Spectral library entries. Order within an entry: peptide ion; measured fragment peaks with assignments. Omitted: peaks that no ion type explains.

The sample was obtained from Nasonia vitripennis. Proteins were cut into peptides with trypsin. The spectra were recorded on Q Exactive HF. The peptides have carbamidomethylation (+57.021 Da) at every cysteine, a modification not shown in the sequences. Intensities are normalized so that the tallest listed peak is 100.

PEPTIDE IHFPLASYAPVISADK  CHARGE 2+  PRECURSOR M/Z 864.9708
120.08 5 F immonium
129.10 6 y1-H2O
130.09 3 y1-NH3
136.08 3 Y immonium
147.11 5 y1
183.15 5 internal PL-CO
197.13 3 internal PV
201.12 3 internal IS
211.14 3 internal PL
217.13 2 internal FP-CO
223.15 8 a2
245.13 3 internal FP
251.15 88 b2
257.14 4 internal HF-CO
282.18 4 internal PLA
285.13 10 internal HF
380.21 5 b3-H2O
398.22 100 b3
420.21 10 y4
429.25 2 internal FPLA
533.29 5 y5
583.30 4 internal PVISAD
603.31 8 internal PLASYA
666.36 4 y13++
679.38 4 b6
729.41 35 y7
739.89 7 y14++
799.43 4 y15-H2O++
800.45 14 y8
808.42 4 y15++
963.51 6 y9
1000.53 6 b9
1050.54 16 y10
1121.58 12 y11
1196.63 3 b11
1234.68 7 y12
1313.69 3 y13-H2O
1331.72 82 y13
1478.78 24 y14
Estimated confidence: very high

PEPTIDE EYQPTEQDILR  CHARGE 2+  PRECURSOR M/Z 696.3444
101.07 26 Q immonium
136.08 7 Y immonium
171.11 2 internal PT-CO
175.12 8 y1
181.10 3 internal PT-H2O
199.11 2 internal PT
199.18 2 internal IL-CO
227.17 2 internal IL
265.12 18 a2
275.10 17 b2-H2O
288.20 5 y2
292.13 10 internal YQ
293.11 5 b2
401.29 7 y3
403.16 11 b3-H2O
421.17 6 b3
486.26 11 y8++
516.31 6 y4
541.28 13 y9-H2O++
571.24 2 internal PTEQD
627.35 1 y5-NH3
644.37 11 y5
773.41 9 y6
874.46 9 y7
953.50 5 y8-H2O
971.51 100 y8
1082.55 5 y9-NH3
1099.57 4 y9
Estimated confidence: very high

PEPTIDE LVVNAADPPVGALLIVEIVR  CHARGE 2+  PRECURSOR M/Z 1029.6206
175.12 3 y1
185.16 8 a2
186.09 5 internal NA
213.16 11 b2
214.12 6 internal VN
257.12 4 internal NAA
274.19 1 y2
285.16 7 internal VNA
294.18 1 internal PPV
312.23 3 b3
313.18 1 internal VVN
356.19 2 internal VNAA
372.15 8 internal NAAD
384.22 3 internal VVNA
387.27 2 y3
426.27 2 b4
480.28 4 b5-NH3
497.31 7 b5
516.31 4 y4
551.32 1 b6-NH3
568.34 3 b6
615.38 4 y5
666.35 2 b7-NH3
683.37 9 b7
688.44 39 y13++
728.46 3 y6
841.54 1 y7
954.62 2 y8
976.54 1 b10
1082.69 11 y10
1278.82 11 y12
1375.86 100 y13
1490.90 18 y14
1561.93 9 y15
1632.96 3 y16
Estimated confidence: very high

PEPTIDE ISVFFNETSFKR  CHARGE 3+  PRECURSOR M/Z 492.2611
102.05 1 E immonium
120.08 100 F immonium
159.11 33 internal SV-CO
173.13 33 a2
175.12 16 y1
183.11 6 b2-H2O
187.11 20 internal SV
201.12 26 b2
219.15 25 internal VF-CO
244.09 3 internal NE
247.14 13 internal VF
262.12 6 internal FN
267.15 31 internal FF-CO
282.18 9 b3-H2O
295.14 10 internal FF
303.21 2 y2
334.18 14 internal SVF
391.16 2 internal FNE
409.18 5 internal FFN
441.22 7 y7++
450.28 3 y3
506.25 5 y8-NH3++
514.76 29 y8++
537.31 17 y4
579.78 3 y9-NH3++
588.29 36 y9++
637.83 8 y10++
638.36 35 y5
672.83 2 y11-NH3++
681.35 10 y11++
767.40 23 y6
863.44 3 y7-H2O
864.42 15 y7-NH3
881.44 58 y7
1011.49 9 y8-NH3
1028.51 48 y8
1158.56 3 y9-NH3
1175.59 20 y9
Estimated confidence: very high